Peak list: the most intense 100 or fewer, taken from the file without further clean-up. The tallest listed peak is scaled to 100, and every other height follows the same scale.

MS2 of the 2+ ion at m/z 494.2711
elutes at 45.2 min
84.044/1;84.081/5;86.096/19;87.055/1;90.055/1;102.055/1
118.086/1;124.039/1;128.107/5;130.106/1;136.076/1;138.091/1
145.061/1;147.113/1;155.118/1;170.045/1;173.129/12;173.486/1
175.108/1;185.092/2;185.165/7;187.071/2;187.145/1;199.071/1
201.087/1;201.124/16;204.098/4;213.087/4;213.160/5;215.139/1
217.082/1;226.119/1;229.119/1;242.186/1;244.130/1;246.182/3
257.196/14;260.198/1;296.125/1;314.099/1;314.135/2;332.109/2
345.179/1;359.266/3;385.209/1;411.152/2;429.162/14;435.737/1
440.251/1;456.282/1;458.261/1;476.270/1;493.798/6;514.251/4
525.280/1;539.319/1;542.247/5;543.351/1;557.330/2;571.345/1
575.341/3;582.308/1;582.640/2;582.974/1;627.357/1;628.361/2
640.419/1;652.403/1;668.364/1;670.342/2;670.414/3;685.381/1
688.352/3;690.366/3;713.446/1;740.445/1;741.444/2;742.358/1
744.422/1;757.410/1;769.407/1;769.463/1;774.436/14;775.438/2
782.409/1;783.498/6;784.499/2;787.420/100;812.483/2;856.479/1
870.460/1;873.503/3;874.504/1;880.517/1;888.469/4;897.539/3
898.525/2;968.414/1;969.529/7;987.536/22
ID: VTPDTDIKV
Certainty: 0.99
Modified residues: none
Formula: C43H74N10O16
Theoretical neutral mass: 986.5284 Da
Error: -0.8 ppm
Protein's organism: Homo sapiens
Observed mass: 986.528 Da
Order taken from the database: none
Assigned peaks:
ion	m/z
y1 +V	118.086
y2 +K	246.182
y3 +I	359.266
y5 +TD	575.341
y6 +D	690.366
y7 +P	787.420
y8 +T	888.469
b2 +VT	201.124
b5 +PDT	514.251
b7 +DI	742.358
b8 +K	870.460
y4-H2O	456.282
y5-H2O	557.330
y7-H2O	769.407
y7-H2O^2+	385.209
a2	173.129
parent	987.536
internal PD-CO	185.092
internal DT-H2O	199.071
internal PD	213.087
internal DT	217.082
internal DI	229.119
internal IK	242.186
internal TPD-H2O	296.125
internal DTD-H2O	314.099
internal TPD	314.135
internal DTD	332.109
internal PDTD	429.162
internal TDIK	458.261
internal PDTDI	542.247
internal PDTDIK	670.342
immonium K-NH3	84.081
immonium L/I	86.096

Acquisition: organism=Homo sapiens. Experimental condition: run type: fraction series; strain: SK-N-MC expressing HLA-A*02:01; material: cells; health: Ewing sarcoma; treatment: untreated; extract: HLA class I peptides (bb7.2 immunoprecipitation); fraction: 5. The peptides were not produced by a protease digestion step. Note that the instrument was Orbitrap Fusion.